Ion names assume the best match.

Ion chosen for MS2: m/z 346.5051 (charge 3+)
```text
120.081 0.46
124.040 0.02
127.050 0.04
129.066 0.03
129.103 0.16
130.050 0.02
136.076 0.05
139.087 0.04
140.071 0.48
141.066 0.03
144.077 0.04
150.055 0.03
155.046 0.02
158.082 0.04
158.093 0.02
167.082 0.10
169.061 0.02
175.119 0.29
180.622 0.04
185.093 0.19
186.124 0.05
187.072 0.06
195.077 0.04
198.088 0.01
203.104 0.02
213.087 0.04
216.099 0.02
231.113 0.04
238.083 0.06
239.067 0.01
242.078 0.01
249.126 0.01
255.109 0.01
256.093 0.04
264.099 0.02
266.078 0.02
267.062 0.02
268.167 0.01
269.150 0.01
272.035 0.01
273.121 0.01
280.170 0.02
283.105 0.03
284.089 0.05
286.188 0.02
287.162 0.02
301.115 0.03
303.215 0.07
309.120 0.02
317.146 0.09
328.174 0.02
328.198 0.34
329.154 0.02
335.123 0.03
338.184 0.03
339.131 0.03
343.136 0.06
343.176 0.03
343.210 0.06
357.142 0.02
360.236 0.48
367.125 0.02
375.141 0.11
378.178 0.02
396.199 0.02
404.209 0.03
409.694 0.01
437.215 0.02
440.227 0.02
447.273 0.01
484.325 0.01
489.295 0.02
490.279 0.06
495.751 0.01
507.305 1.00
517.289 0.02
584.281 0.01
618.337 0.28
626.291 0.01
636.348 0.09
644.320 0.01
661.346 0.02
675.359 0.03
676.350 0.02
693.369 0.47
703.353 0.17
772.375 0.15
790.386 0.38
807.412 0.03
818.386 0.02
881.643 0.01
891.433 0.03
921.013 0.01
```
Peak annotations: {"175.119": "y1 +R", "303.215": "y2 +K", "360.236": "y3 +G", "180.622": "y3++", "507.305": "y4 +F", "636.348": "y5 +E", "693.369": "y6 +G", "807.412": "y7 +N", "404.209": "y7++", "158.093": "y1-NH3", "286.188": "y2-NH3", "343.210": "y3-NH3", "489.295": "y4-H2O", "490.279": "y4-NH3", "618.337": "y5-H2O", "675.359": "y6-H2O", "676.350": "y6-NH3", "338.184": "y6-H2O++", "790.386": "y7-NH3", "891.433": "y8-NH3", "213.087": "b2-H2O", "203.104": "a2", "317.146": "a3", "169.061": "internal-GE-H2O", "186.124": "internal-GK", "187.072": "internal-GE", "198.088": "internal-TN-H2O", "216.099": "internal-TN", "255.109": "internal-TNG-H2O", "273.121": "internal-TNG", "283.105": "internal-NGE-H2O", "301.115": "internal-NGE", "120.081": "immonium F"}
Proposed peptides:
1. ETNGEFGKR, 0.99
Formula: C43H68N14O16 | Error: -0.3 ppm | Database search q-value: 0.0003 | Protein match: Heterogeneous nuclear ribonucleoprotein K (HNRNPK, P61978) | Protein positions: 14-22 | Taxon: Homo sapiens

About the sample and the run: organism=Homo sapiens. Sample details: material: lung tumor tissue; clinical group: non-small cell lung carcinoma; extract: MHC class I immunoprecipitation (W6/32), eluted peptides. The peptides were analyzed without enzymatic digestion. Mass spectrometer used: orbitrap.